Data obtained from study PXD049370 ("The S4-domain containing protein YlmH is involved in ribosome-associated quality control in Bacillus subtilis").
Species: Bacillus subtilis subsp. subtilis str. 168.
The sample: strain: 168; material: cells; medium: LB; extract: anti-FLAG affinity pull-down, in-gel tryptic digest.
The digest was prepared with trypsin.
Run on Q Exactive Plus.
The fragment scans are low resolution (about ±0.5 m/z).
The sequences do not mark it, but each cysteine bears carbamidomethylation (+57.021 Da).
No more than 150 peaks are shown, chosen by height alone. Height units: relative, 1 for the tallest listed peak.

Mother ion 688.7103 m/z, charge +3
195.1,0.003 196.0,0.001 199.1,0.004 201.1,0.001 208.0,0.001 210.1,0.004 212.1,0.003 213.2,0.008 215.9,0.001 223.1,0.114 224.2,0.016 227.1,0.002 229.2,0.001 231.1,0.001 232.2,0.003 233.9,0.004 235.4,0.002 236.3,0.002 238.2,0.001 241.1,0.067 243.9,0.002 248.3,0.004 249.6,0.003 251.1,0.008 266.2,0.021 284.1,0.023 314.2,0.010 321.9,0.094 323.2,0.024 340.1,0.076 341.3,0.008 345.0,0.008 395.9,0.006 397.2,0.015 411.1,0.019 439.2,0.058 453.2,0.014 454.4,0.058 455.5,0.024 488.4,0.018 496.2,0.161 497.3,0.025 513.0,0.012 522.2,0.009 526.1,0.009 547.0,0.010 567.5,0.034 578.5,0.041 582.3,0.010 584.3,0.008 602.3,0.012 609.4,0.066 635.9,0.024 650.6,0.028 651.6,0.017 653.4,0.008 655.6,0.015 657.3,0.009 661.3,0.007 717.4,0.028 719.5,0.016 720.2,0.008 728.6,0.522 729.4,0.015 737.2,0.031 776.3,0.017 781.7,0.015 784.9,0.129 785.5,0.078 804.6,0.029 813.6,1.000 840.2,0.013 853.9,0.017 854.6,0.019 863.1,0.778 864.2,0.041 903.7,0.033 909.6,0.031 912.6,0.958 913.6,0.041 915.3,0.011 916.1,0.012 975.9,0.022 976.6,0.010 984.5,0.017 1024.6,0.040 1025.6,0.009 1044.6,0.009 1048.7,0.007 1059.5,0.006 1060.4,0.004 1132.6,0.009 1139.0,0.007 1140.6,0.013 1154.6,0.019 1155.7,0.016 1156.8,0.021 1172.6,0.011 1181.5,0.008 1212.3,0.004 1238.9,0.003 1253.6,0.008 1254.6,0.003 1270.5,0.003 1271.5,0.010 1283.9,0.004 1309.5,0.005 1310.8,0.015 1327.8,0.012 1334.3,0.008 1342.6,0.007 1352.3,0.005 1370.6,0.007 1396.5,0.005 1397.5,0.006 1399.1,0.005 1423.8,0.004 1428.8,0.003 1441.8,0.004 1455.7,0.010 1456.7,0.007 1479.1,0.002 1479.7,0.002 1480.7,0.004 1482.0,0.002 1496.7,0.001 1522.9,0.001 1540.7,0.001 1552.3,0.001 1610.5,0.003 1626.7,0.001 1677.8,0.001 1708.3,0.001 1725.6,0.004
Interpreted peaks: 223.1 b2-H2O | 241.1 b2 | 266.2 y2-H2O | 284.1 y2 | 321.9 b3-H2O | 340.1 b3 | 439.2 b4 | 454.4 y4 | 455.5 y4 iso1 | 496.2 b5 | 497.3 b5 iso1 | 567.5 y5 | 609.4 b6 | 635.9 y11²⁺ | 728.6 y14²⁺ | 784.9 y15²⁺ | 804.6 y16-H2O²⁺ | 813.6 y16²⁺ | 863.1 y17²⁺ | 903.7 y18-H2O²⁺ | 912.6 y18²⁺ | 1024.6 y9 | 1025.6 y9 iso1
Proposed peptides:
1) (+26)-ITVVGLGAGDMDQLTIGIHK, probability 85%
2) none of these, probability 15%
Monoisotopic mass: 2063.1085 Da
Precursor mass error: +0.3 ppm
Share of listed intensity explained: 79%
Protein: Uncharacterized protein YabN (yabN, P37556)
Position in protein: 5-24
Residues the ladder does not order: I1-T2, G7-G9, D10-M11, D12-T15, G17-I18, H19-K20